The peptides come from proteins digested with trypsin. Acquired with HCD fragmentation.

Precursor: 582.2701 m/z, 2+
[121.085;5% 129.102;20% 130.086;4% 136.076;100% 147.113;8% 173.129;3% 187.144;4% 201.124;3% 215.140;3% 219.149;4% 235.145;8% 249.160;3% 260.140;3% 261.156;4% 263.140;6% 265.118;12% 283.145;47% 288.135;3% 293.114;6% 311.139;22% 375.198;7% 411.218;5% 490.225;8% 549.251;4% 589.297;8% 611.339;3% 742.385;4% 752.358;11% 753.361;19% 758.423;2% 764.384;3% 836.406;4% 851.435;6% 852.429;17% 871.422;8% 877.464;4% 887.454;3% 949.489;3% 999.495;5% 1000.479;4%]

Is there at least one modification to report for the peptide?
Nope.

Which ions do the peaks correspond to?
147.113 -> y1 | 411.218 -> y3 | 611.339 -> y5 | 742.385 -> y6 | 871.422 -> y7 | 1000.479 -> y8 | 293.114 -> b2 | 129.102 -> y1-H2O | 130.086 -> y1-NH3 | 265.118 -> a2 | 136.076 -> immonium Y

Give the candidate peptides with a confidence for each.
YEEMSLTYK
Match confidence: 0.99
Lower-ranked matches: none close
Looks chimeric with: YFVYVDNNK/2 at m/z 581.28, with 261.156 -> y2 | 311.139 -> b2 | 375.198 -> y3 | 490.225 -> y4 | 589.297 -> y5 | 752.358 -> y6